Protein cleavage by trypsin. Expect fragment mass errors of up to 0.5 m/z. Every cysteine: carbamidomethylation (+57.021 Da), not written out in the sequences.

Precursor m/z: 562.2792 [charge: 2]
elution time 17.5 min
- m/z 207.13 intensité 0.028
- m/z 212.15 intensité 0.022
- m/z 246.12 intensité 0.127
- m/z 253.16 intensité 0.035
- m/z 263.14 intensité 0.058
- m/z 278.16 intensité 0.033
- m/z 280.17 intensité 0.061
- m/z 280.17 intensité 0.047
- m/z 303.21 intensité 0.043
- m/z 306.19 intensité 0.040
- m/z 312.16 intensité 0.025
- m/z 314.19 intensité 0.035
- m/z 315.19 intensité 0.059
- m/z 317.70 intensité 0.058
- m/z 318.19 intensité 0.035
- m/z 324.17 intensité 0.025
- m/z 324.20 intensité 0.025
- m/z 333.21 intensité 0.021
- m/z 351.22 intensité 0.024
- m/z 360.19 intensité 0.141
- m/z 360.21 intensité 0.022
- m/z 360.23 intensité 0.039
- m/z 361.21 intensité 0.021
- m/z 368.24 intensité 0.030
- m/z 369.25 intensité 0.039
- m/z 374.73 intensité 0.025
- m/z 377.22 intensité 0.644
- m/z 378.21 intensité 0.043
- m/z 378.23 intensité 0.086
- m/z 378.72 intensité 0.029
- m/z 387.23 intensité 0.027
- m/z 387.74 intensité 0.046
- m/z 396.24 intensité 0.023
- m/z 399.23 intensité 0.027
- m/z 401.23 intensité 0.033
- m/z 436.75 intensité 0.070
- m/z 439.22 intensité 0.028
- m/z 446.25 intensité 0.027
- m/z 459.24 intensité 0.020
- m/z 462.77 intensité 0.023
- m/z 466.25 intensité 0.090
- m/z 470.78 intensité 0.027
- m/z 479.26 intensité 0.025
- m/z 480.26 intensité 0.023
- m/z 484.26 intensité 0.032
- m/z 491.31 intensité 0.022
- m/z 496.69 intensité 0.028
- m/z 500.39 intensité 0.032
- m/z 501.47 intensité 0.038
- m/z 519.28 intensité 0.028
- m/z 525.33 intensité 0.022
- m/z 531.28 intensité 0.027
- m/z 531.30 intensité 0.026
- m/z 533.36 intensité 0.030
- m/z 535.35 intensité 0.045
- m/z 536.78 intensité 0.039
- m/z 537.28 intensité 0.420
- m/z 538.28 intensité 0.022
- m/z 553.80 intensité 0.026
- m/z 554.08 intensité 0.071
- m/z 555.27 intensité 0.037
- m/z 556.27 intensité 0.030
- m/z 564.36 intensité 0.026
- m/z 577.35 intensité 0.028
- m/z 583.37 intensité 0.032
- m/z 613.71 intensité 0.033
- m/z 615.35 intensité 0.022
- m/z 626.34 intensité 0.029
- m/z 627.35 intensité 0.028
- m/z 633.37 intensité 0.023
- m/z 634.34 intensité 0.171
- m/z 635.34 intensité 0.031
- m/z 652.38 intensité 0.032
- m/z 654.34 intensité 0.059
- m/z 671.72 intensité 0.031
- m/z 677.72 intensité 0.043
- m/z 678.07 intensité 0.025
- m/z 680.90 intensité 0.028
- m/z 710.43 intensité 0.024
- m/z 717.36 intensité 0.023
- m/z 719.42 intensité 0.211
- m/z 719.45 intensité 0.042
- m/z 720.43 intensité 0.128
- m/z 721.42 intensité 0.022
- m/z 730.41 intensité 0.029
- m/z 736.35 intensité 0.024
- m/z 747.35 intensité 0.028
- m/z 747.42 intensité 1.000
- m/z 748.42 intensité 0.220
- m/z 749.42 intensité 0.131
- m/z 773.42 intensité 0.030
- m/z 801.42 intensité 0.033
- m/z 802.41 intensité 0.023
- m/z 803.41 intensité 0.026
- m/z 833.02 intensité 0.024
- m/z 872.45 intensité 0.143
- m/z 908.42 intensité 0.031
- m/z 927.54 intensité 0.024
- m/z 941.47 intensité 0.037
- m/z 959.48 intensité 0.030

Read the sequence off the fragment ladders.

For the precursor at m/z 562.2792 in charge state 2+, the neutral mass is 1122.544 Da.

y series, C-terminal residue first, counted from water plus a proton (19.018):
y2 280.17: +261.15 = a gap, perhaps C(+57.02) + T, or F + N, or M(+15.99) + N
y3 377.22: +97.05 = P
y(n) 773.42: +396.20 = residues not identified by this step
y(n) 872.45: +99.03 = V
Between the last y ion and the whole peptide (MH+): 251.10 = a gap, perhaps H + N

b series from the N-terminal end, starting value H+ (1.007):
b(n) 351.22: +350.21 = residues not identified by this step
b(n) 466.25: +115.03 = D
b(n) 537.28: +71.03 = A
b(n) 634.34: +97.06 = P
b(n) 747.42: +113.08 = L/I
From the last b ion up to MH+ less water: 358.12 = residues not identified by this step

Sequence with mass gaps: {251.10}VDAPLP{261.15}. L stands for leucine or isoleucine, which have the same mass.

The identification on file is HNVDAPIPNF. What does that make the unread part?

HN weighs 251.102, for the gap of 251.10.
NF weighs 261.111, for the gap of 261.15.
Calculated mass 1122.546 Da; observed 1122.544 Da.

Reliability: 99%
Matched peaks: 747.42: b7, 377.22: y3, 537.28: b5, 748.42: b7 13C, 719.42: a7, 634.34: b6, 872.45: y8, 360.19: y3-NH3, 466.25: b4, 280.17: y2, 263.14: y2-NH3, 378.21: y3 13C, 941.47: b9-NH3, 635.34: b6 13C, 773.42: y7, 730.41: b7-NH3, 519.28: b5-H2O, 351.22: b3, 538.28: b5 13C, 333.21: b3-H2O